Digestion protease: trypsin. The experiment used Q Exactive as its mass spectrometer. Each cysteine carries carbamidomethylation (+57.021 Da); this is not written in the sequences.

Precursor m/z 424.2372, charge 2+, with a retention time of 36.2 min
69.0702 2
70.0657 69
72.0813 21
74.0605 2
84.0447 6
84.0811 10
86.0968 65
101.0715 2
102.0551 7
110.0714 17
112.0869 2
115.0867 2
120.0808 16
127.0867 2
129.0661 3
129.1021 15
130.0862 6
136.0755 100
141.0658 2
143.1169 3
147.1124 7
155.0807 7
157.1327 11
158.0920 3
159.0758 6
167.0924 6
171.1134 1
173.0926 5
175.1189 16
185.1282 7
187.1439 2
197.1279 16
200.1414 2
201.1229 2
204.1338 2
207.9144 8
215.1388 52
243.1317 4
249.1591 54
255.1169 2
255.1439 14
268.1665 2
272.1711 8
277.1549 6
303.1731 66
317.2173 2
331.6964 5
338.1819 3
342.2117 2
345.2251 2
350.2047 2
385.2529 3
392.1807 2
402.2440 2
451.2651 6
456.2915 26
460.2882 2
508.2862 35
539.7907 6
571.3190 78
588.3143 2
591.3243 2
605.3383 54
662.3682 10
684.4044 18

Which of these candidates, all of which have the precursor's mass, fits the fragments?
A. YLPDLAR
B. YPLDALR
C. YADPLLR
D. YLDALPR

D, i.e. YLDALPR.

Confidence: 0.99
Labelled peaks:
* 70.0657 = Imm-P
* 86.0968 = Imm-L/I
* 112.0869 = Imm-R-NH3
* 136.0755 = Imm-Y
* 157.1327 = internal-AL-CO
* 158.0920 = y1-NH3
* 175.1189 = y1
* 185.1282 = internal-AL
* 249.1591 = a2
* 255.1439 = y2-NH3
* 272.1711 = y2
* 277.1549 = b2
* 385.2529 = y3
* 392.1807 = b3
* 456.2915 = y4
* 571.3190 = y5
* 684.4044 = y6